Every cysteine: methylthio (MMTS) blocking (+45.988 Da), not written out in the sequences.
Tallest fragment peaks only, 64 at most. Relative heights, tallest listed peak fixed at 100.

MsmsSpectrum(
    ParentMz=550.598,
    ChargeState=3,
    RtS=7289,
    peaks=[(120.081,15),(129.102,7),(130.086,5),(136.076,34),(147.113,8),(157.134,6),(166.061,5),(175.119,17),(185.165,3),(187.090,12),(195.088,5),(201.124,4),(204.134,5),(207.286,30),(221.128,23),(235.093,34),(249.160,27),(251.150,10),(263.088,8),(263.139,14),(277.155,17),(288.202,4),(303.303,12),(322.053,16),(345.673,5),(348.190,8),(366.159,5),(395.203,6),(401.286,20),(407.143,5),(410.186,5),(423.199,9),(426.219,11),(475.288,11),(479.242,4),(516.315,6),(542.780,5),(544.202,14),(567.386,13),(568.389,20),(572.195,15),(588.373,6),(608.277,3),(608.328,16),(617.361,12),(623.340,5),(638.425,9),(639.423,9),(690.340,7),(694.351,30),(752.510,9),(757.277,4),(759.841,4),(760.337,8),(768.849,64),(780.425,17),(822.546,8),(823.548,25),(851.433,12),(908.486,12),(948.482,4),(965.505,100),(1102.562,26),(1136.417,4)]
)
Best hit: ICGDIHGQYTDLLR [confident]
PTMs: only the fixed ones; Molecular formula: C70H112N20O22S2; Intensity explained: 53%; Protein: Serine/threonine-protein phosphatase PP1-beta catalytic subunit (Ppp1cb, P62141); Species: Mus musculus; Order not shown by the fragments: G3-D4
Fragment annotation: 136.076 = imm(Y); 175.119 = y1; 195.088 = internal HG; 235.093 = a2; 251.150 = internal IH; 263.088 = b2; 288.202 = y2; 322.053 = internal CGD; 401.286 = y3; 423.199 = internal GDIH; 516.315 = y4; 542.780 = y9-H2O(2+); 608.328 = y10(2+); 617.361 = y5; 694.351 = y12(2+); 759.841 = y13-H2O(2+); 760.337 = y13-NH3(2+); 768.849 = y13(2+); 780.425 = y6; 908.486 = y7; 948.482 = y8-NH3; 965.505 = y8; 1102.562 = y9
Likely co-fragmented peptide: YLAIAPPIIK/2 at m/z 549.85, with 147.113 = y1; 277.155 = b2; 348.190 = b3; 567.386 = y5; 638.425 = y6; 822.546 = y8

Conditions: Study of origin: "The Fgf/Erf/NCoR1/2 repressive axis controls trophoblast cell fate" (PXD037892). The biological material was derived from Mus musculus. Conditions of this sample: strain: TSGFP trophoblast stem cell line; material: trophoblast stem cells; genotype: Tbl1x-3xFlag overexpression; treatment: PD0325901; dose: 3 µM; extract: anti-FLAG co-immunoprecipitation of nuclear extract, on-bead digest; method: Q Exactive HF. Protease: trypsin. Fragmentation was carried out by HCD.